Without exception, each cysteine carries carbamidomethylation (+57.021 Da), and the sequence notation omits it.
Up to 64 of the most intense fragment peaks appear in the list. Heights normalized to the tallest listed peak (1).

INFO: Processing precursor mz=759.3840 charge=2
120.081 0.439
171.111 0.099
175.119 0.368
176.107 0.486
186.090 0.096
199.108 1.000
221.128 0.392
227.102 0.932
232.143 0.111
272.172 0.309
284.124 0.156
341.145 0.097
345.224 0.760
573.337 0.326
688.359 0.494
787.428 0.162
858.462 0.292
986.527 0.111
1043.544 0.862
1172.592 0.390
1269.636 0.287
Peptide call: FTPEGGAAVDIDLGR
Estimated confidence: 99%
Mass error: +0.8 ppm; Intensity explained: 89%; Precursor neutral mass: 1516.753 Da; Residues whose order the peaks leave open: F1-T2, G6-A7, I11-D12
Peak annotations: y1 175.119; y2 232.143; y3 345.224; y5 573.337; y6 688.359; y7 787.428; y8 858.462; y10 986.527; y11 1043.544; y12 1172.592; y13 1269.636; a2 221.128; int AV 171.111; int TP 199.108; int PE 227.102; int PEG 284.124; int PEGG 341.145; Imm-F 120.081

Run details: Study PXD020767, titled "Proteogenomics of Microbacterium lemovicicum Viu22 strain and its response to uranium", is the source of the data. The sample analysed here came from Microbacterium sp. LEw-1055. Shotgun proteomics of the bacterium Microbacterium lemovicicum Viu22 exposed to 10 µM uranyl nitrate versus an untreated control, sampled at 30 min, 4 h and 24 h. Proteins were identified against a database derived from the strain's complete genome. Proteins separated by SDS-PAGE, bands sliced and digested with trypsin; peptides analysed by nanoLC-MS/MS on a Q Exactive HF with a 180-min gradient. Recorded for this sample: strain: Viu22. Enzyme: trypsin. Which instrument? Q Exactive HF.